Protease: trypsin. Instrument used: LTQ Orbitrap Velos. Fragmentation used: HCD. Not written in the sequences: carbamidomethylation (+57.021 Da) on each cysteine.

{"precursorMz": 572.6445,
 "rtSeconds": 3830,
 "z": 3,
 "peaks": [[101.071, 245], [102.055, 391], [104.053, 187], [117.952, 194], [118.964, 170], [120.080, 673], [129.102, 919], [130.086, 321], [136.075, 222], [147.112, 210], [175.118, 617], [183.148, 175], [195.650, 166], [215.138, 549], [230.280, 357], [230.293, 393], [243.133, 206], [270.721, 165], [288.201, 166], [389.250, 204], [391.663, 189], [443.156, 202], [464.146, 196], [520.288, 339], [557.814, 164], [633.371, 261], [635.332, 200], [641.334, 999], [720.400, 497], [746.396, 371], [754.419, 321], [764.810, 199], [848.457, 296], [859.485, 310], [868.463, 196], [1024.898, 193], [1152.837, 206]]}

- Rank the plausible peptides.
    LREAGNINQSLMTLR, probability 0.99

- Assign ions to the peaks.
  m/z 175.118: y1
m/z 288.201: y2
m/z 389.250: y3
m/z 520.288: y4
m/z 633.371: y5
m/z 720.400: y6
m/z 848.457: y7
m/z 641.334: b6
m/z 754.419: b7
m/z 868.463: b8
m/z 101.071: Q immonium
m/z 102.055: E immonium
m/z 104.053: M immonium

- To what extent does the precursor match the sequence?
  m/z (calc) = 572.6456; error = -1.8 ppm.

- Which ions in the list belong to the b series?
  b6, b7 and b8.